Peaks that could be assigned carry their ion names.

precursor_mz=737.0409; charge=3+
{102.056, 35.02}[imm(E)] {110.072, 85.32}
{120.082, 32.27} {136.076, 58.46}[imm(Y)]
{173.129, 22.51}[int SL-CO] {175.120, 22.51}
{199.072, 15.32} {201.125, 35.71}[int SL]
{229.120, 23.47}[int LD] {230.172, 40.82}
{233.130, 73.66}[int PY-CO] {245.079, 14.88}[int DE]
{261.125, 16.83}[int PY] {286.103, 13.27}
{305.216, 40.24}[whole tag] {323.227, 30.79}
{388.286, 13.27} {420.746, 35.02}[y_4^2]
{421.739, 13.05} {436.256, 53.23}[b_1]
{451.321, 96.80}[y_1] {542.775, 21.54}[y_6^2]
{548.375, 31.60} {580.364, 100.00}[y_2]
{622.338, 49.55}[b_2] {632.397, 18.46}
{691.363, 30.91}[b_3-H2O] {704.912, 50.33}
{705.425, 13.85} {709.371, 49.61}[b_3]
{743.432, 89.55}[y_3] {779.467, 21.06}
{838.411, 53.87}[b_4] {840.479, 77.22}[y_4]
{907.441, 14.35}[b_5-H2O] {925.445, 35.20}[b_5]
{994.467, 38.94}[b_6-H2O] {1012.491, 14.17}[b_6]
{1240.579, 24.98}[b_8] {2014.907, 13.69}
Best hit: [TMTpro]-MWSESSLDEPYEK[TMTpro], probability 99%
Formula: C86[13C]14H151N17[15N]4O32S
Monoisotopic mass: 2208.0906 Da
Error: +4.7 ppm
Share of listed intensity explained: 73%
Backbone bonds with an ion: 12 of 12
Source protein: FERM domain-containing protein 4A (Frmd4a, Q8BIE6)
Measured neutral mass: 2208.101 Da
Order taken from the database: none

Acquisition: Taxon: Mus musculus. The proteins were cleaved with trypsin. Instrument = Orbitrap Fusion Lumos.